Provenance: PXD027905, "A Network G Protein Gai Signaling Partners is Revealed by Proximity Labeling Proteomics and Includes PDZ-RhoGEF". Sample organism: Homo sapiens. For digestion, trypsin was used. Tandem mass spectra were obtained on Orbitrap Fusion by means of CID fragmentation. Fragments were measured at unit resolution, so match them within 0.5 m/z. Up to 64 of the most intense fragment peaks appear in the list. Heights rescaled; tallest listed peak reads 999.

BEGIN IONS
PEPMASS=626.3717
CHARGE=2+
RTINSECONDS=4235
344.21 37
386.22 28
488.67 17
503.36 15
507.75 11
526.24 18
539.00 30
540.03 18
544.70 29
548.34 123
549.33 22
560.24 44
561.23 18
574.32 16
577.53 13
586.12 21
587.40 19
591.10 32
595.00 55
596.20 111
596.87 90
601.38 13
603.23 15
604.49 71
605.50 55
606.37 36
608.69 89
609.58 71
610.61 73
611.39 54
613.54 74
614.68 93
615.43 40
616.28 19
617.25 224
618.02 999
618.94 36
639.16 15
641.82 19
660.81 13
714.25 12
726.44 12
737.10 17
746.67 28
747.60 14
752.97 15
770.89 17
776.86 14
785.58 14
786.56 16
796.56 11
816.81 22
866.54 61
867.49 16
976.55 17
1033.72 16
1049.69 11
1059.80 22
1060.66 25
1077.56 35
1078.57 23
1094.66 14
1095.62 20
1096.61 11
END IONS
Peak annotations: 386.22 b1, 596.20 b3-17, 613.54 b3, 617.25 precursor-18^2+, 866.54 y7, 867.49 y7 M+1, 1059.80 b7-18, 1060.66 b7-17, 1077.56 b7, 1078.57 b7 M+1
First choice: [TMT6plex]-RLNISYTR
Match confidence: near certain, 98%
Modifications: a TMT 6/10/11-plex tag on the N-terminus
Chemical formula: C52[13C]4H95N16[15N]O15
Monoisotopic mass: 1250.7298 Da
Mass error: -0.8 ppm
Intensity explained: 19%
Cleavages seen: 3 of 7
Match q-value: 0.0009
Organism: Homo sapiens
Measured neutral mass: 1250.729 Da
Order not shown by the fragments: L2-N3, I4-T7